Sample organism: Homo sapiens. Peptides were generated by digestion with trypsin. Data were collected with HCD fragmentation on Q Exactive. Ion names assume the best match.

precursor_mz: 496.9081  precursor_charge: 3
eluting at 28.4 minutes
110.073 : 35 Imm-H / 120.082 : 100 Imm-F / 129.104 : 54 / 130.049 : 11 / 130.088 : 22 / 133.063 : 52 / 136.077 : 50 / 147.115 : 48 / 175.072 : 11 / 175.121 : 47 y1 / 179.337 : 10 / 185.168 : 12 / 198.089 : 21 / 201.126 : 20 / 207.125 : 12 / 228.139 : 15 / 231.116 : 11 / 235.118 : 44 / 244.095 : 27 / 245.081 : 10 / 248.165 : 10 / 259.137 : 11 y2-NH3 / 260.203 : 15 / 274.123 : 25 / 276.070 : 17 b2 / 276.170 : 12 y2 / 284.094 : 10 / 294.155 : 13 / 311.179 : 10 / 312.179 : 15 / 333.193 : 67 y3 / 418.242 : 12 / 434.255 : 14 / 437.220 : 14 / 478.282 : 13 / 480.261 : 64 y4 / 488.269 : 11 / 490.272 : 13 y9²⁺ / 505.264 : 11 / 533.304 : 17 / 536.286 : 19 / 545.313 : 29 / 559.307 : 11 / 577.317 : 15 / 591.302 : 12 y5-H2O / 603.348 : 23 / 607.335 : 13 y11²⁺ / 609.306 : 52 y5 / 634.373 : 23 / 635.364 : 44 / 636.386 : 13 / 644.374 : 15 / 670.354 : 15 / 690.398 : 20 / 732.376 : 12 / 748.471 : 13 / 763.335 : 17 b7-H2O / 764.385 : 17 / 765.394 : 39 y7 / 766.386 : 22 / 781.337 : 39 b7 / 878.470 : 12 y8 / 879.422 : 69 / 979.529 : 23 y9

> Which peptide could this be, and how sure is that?
DC[Carbamidomethyl]PHTIGVEFGTR
Reliability: 0.99
Next best: none close

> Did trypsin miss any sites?
None.